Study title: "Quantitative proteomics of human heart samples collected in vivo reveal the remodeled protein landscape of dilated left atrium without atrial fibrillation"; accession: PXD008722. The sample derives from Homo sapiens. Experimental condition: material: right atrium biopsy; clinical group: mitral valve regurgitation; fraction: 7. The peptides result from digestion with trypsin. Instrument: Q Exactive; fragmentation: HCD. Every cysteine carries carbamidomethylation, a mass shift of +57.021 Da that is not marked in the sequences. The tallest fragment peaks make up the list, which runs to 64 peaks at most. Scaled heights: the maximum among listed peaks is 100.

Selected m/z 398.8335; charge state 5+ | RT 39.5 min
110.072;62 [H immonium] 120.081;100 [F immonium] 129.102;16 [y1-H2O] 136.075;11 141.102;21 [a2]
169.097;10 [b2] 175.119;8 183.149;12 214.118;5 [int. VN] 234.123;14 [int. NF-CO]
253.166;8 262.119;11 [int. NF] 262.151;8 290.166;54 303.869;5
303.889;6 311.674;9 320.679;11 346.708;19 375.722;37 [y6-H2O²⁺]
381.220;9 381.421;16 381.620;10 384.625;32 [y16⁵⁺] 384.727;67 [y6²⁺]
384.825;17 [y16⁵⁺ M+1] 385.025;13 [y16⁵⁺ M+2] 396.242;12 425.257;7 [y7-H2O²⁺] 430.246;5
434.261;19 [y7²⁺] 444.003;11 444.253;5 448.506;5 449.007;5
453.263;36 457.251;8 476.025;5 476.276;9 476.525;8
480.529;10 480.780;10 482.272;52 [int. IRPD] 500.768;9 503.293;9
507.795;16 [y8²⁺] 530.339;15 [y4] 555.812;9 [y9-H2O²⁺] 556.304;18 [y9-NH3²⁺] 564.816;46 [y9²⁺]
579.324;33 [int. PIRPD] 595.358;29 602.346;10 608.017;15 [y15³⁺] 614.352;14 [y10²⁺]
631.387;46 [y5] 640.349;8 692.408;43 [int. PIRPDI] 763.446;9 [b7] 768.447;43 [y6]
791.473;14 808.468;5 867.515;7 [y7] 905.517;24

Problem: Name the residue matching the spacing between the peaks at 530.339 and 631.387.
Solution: The gap amounts to 101.048; the matching residue is threonine (T) at residue mass 101.048.

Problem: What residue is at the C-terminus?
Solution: Lysine, written K.

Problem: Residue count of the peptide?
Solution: It has 17 residues.

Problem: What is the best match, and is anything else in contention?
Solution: APIRPDIVNFVHTNLRK
Match probability: 99%